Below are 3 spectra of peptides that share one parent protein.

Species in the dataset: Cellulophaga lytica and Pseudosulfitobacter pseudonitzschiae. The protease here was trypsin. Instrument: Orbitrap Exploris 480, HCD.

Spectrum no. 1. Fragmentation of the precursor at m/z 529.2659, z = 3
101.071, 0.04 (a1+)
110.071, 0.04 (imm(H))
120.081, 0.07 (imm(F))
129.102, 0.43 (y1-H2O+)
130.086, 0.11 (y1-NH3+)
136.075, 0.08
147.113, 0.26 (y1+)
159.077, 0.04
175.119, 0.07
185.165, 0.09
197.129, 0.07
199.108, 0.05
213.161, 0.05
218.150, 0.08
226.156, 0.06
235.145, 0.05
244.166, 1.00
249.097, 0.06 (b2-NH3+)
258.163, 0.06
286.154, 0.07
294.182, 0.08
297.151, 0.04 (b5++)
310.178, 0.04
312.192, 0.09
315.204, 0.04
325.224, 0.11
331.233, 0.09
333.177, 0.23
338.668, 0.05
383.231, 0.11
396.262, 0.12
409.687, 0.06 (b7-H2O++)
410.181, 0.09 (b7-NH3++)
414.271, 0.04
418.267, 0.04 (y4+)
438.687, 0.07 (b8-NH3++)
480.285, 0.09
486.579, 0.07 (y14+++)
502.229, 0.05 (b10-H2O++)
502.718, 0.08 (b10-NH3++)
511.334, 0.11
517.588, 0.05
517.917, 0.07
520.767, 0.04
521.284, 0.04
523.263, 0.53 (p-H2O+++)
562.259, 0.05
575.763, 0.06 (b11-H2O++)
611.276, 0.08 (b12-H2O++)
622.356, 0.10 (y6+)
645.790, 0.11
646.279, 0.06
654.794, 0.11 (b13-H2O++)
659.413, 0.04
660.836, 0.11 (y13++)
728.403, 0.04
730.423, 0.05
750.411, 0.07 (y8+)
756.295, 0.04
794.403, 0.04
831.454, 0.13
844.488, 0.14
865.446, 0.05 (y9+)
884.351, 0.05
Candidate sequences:
  QHNRGQDGAGFASIK (99%)

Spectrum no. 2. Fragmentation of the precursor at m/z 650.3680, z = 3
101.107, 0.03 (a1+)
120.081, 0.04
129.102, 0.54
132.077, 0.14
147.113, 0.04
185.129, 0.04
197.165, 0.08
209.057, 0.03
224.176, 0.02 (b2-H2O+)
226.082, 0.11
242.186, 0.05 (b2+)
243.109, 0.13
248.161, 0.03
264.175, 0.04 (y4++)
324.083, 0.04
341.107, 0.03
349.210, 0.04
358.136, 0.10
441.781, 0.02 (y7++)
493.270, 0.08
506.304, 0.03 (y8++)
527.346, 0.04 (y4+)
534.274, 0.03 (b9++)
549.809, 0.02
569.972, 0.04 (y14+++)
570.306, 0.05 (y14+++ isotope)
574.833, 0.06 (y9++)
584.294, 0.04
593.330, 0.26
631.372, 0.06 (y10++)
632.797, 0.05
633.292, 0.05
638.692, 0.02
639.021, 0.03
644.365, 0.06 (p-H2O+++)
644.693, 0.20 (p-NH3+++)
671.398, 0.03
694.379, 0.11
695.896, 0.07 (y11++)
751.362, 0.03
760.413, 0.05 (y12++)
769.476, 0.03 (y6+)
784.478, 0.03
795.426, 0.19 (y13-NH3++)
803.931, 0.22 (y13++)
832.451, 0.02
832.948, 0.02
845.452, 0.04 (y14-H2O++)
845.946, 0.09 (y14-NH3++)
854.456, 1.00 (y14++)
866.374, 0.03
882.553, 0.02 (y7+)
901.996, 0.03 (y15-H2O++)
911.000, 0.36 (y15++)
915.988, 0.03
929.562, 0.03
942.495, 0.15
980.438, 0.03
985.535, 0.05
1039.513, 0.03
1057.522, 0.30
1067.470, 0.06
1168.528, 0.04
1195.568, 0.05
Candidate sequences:
  KITSEELHEILEVRPR (99%)
Apparently also in the isolation window: NQDFTTPFTTK, 2+, precursor 650.32. Ions: 147.113: y1+, 243.109: b2+, 248.161: y2+, 349.210: y3+, 358.136: b3+, 593.330: y5+, 694.379: y6+, 942.495: y8+, 1057.522: y9+

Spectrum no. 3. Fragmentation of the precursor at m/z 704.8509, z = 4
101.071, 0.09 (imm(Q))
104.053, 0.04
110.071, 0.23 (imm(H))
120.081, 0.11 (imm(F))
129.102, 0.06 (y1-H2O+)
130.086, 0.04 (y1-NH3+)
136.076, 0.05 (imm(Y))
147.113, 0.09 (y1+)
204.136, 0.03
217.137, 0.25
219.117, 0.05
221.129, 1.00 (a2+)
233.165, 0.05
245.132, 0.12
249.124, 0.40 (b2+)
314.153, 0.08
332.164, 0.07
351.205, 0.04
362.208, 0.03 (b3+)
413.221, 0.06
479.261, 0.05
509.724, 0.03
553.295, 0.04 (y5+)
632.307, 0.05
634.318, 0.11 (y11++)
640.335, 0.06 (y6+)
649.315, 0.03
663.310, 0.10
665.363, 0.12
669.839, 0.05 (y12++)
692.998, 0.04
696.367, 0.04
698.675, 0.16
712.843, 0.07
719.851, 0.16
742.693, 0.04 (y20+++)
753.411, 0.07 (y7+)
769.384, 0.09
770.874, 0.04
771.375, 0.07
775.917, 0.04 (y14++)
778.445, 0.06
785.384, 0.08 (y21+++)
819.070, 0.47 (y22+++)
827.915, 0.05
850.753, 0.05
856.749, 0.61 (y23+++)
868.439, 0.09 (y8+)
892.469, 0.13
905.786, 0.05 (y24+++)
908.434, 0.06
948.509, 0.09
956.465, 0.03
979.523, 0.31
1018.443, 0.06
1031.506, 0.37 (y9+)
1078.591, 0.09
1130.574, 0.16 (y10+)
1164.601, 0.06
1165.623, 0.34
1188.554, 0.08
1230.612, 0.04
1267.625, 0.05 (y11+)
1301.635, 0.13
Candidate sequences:
  TFITQDSSRDDLVAHVYDISYGSVK (99%)
Apparently also in the isolation window: MLSVSNLSVQFGK, 2+, precursor 705.38. Ions: 204.136: y2+, 245.132: b2+, 332.164: b3+, 351.205: y3+, 479.261: y4+, 632.307: b6+, 665.363: y6+, 778.445: y7+, 979.523: y9+, 1078.591: y10+, 1165.623: y11+

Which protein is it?
Amidophosphoribosyltransferase (Celly_1248, F0RGP7, Cellulophaga lytica).

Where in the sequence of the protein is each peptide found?
QHNRGQDGAGFASIK (44-58), KITSEELHEILEVRPR (399-414), TFITQDSSRDDLVAHVYDISYGSVK (427-451).

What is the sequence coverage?
Of the 632 residues in the protein, the peptides cover 56, or 9%.